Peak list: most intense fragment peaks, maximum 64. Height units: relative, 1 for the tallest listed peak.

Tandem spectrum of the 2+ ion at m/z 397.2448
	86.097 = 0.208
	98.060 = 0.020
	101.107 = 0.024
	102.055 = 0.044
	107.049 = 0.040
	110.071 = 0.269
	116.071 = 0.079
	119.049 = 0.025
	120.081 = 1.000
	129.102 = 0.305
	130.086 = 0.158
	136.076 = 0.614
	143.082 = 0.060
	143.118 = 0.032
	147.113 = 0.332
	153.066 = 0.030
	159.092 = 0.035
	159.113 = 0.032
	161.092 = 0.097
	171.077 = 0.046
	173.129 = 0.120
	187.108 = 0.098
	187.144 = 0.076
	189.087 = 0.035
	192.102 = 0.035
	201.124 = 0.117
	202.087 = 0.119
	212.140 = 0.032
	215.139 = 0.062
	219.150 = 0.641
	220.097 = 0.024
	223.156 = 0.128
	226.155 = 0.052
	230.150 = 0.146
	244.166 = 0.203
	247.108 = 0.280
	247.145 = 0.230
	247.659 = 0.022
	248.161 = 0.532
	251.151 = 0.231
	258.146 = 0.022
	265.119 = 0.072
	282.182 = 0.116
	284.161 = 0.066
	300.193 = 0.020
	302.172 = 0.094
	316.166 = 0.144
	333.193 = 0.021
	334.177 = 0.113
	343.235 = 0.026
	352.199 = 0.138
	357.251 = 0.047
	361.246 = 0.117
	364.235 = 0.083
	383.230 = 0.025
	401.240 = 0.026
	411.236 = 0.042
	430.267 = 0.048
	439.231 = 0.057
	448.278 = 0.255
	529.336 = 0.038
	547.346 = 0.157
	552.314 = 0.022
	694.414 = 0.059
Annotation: 86.097 L/I immonium | 101.107 K immonium | 120.081 F immonium | 129.102 y1-H2O | 130.086 y1-NH3 | 147.113 y1 | 159.113 VS-CO internal | 173.129 SL-CO internal | 187.108 VS internal | 187.144 LT-CO internal | 201.124 SL internal | 215.139 LT internal | 219.150 a2 | 230.150 y2-H2O | 247.145 b2 | 248.161 y2 | 282.182 VSL-H2O internal | 284.161 SLT-H2O internal | 300.193 VSL internal | 302.172 SLT internal | 316.166 FVS-H2O internal | 334.177 FVS internal | 343.235 y3-H2O | 361.246 y3 | 401.240 VSLT internal | 430.267 y4-H2O | 448.278 y4 | 529.336 y5-H2O | 547.346 y5 | 694.414 y6
Interpretation: VFVSLTK - very strong, 99%
PTMs: none; Formula: C38H64N8O10; Error: +0.6 ppm; Backbone bonds with an ion: 6 of 6; Species: Fusobacterium nucleatum; Order not shown by the fragments: none

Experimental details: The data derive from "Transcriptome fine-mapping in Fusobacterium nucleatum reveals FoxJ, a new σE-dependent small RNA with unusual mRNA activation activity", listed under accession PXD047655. Sample species: Fusobacterium nucleatum subsp. nucleatum ATCC 23726. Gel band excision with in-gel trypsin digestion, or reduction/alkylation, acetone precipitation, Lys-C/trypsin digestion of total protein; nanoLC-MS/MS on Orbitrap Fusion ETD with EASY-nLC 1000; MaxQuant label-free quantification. Recorded for this sample: strain: ATCC 23726; material: cells; genome: NZ_CP028109.1. The digesting enzyme was trypsin. Instrument: Orbitrap Fusion, HCD.